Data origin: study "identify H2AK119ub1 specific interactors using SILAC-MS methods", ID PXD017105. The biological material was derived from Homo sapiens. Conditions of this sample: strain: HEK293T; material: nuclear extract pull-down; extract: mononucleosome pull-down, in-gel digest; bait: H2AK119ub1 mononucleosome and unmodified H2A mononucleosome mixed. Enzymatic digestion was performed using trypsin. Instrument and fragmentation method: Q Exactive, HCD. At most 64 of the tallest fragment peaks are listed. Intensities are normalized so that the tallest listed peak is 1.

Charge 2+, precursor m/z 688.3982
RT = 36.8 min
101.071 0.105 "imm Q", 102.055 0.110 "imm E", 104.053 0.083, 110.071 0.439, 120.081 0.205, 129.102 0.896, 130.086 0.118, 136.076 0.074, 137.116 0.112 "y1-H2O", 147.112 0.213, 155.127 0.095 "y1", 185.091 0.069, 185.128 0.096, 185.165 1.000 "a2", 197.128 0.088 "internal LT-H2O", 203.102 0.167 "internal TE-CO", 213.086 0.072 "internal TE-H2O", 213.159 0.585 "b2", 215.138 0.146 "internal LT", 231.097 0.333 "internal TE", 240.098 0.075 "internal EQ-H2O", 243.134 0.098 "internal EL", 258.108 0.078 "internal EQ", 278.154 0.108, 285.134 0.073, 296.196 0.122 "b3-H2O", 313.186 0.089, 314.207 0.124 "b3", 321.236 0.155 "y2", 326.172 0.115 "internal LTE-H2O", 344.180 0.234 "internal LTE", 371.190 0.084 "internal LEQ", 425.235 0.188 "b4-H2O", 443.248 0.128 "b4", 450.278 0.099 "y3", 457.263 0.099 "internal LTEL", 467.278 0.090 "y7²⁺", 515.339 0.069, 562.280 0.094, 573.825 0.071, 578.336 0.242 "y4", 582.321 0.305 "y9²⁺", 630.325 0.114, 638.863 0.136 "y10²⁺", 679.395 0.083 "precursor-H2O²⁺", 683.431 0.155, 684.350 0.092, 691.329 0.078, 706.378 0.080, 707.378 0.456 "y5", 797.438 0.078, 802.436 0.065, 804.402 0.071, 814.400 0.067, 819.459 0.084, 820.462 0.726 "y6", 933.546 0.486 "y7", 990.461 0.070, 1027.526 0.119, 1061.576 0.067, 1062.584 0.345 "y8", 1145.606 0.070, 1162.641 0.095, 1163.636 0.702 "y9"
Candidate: VLTELLEQER(+10)K(+8)
Assignment confidence: 0.99
Modifications: a heavy SILAC label on R10 and a heavy SILAC label on K11
Theoretical neutral mass: 1374.7837 Da
Precursor mass error: -1.4 ppm
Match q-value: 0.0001
Source protein: Treacle protein (TCOF1, Q13428)
Species: Homo sapiens
Observed mass: 1374.782 Da
Residues the ladder does not order: none